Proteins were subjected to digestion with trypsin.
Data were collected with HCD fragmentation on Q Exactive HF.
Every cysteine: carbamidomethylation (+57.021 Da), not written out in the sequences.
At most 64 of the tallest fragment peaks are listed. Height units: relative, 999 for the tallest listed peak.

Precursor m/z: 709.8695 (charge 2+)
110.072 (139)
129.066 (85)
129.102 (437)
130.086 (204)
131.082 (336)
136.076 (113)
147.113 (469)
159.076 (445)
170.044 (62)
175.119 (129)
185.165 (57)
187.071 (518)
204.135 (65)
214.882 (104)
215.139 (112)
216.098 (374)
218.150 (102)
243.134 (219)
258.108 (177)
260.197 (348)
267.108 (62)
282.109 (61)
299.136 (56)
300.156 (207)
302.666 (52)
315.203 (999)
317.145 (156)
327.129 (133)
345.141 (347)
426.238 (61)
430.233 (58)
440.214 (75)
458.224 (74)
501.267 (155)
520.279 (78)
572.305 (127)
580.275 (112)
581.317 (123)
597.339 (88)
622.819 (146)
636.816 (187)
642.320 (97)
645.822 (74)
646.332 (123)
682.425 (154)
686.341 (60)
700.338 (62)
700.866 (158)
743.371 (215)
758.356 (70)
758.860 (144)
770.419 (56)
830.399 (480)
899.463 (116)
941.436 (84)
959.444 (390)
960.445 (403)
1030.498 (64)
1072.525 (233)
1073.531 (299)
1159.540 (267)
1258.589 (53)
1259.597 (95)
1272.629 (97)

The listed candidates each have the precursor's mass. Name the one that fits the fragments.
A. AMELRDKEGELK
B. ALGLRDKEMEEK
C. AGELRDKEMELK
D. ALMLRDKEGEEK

Answer: C
b and y ions that find a matching peak: 7 for A, 4 for B, 14 for C and 4 for D.

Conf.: 99%
Assignments:
129.066  b2+
129.102  y1-H2O+
130.086  y1-NH3+
147.113  y1+
258.108  b3+
260.197  y2+
300.156  internal GEL
520.279  y4+
580.275  b10++
581.317  y9++
636.816  b11++
642.320  b6+
700.866  precursor-H2O++
770.419  b7+
899.463  b8+
1030.498  b9+
1159.540  b10+
1272.629  b11+